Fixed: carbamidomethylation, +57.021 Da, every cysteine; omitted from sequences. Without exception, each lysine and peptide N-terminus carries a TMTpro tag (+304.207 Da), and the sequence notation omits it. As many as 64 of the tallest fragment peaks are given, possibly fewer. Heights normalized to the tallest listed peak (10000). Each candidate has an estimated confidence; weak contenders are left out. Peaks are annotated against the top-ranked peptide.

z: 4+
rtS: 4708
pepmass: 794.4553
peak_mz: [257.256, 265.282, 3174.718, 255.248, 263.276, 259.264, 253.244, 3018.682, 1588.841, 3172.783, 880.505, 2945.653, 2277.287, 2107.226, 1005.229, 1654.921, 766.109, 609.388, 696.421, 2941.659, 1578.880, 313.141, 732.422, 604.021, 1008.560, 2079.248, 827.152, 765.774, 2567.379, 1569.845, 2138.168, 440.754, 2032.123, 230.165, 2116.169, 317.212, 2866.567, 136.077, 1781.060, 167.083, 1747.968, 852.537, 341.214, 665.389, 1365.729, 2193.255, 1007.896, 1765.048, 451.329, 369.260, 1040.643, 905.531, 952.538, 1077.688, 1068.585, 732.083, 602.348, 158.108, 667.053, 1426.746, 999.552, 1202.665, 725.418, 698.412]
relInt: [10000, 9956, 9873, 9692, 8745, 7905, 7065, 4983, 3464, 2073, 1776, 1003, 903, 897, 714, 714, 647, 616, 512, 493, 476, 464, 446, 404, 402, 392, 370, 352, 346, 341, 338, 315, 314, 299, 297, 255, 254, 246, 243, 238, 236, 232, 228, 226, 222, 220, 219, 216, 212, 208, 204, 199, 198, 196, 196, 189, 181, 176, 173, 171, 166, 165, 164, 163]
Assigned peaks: 609.388 [y3 +ASK] | 696.421 [y4 +S] | 880.505 [y6 +PS] | 440.754 [y6++] | 1068.585 [y8 +ST] | 1365.729 [y11 +PSL] | 369.260 [b1++ +K] | 852.537 [b2 +D] | 1040.643 [b4 +TS] | 602.348 [b5++ +Y] | 905.531 [b8++ +SSK] | 604.021 [b8+++] | 665.389 [b10+++ +PS] | 2107.226 [b11 +L] | 732.083 [b12+++ +S] | 765.774 [b13+++ +T] | 1781.060 [y12-NH3] | 2277.287 [b13-H2O] | 136.077 [immonium Y] | 732.422 [b12+++ M+1] | 766.109 [b13+++ M+1]
Candidate peptides:
1) KDTSYSSKPSLSTPSSASK, 90%
Mods: only the fixed ones; Precursor mass error: -0.2 ppm; Intensity explained: 10%; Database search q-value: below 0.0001; Order not fixed by the main ion series: T3-S4, S6-K8, P9-S10, P14-S15, A17-K19

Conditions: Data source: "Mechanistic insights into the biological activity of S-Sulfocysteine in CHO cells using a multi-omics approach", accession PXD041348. This one is from Cricetulus griseus. Sample conditions: run type: fraction series; strain: CHO-K1 GS; material: cells; extract: tryptic peptides, high pH reversed-phase fraction; fraction: fraction 4. Peptides were produced with trypsin as the protease. The instrument in this experiment was timsTOF Pro.